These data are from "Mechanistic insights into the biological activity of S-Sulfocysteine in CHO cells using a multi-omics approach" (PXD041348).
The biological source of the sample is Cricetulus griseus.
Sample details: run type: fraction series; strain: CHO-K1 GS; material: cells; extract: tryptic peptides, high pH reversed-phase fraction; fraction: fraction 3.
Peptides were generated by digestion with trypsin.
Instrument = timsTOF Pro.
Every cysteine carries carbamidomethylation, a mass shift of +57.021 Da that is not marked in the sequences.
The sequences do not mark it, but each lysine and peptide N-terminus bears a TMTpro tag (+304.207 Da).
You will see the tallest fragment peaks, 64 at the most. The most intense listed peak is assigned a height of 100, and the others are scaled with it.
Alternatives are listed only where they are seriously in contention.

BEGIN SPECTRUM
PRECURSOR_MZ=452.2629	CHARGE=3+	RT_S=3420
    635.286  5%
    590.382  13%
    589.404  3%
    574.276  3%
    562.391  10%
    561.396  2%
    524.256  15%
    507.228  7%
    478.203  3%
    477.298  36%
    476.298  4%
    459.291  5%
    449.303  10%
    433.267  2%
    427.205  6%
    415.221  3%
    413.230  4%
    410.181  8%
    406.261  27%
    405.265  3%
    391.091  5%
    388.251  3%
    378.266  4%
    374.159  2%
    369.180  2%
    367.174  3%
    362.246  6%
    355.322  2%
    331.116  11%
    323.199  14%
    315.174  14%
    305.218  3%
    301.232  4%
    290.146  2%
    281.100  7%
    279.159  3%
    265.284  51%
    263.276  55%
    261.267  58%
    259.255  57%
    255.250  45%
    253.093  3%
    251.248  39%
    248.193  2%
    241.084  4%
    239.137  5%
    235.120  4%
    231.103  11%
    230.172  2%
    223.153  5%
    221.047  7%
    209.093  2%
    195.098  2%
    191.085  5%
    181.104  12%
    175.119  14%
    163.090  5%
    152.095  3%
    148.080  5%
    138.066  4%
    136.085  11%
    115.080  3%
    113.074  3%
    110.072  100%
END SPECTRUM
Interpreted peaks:
110.072 H immonium
175.119 y(1)
290.146 y(2)
378.266 a(1)
406.261 b(1)
410.181 y(3)-NH3
427.205 y(3)
449.303 a(2)
459.291 b(2)-H2O
477.298 b(2)
478.203 internal QPHD
507.228 y(4)-NH3
524.256 y(4)
562.391 a(3)
590.382 b(3)
635.286 y(5)-NH3
Peptide: TALLQPHDR
Confidence in the match: secure
PTMs: only the fixed ones; Molecular formula: C53[13C]7H100N16[15N]2O17; Calculated mass: 1353.7689 Da; Error: -1.5 ppm; Cleavages seen: 7 of 8; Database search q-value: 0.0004; Protein's organism: Cricetulus griseus; Order taken from the database: L4-Q5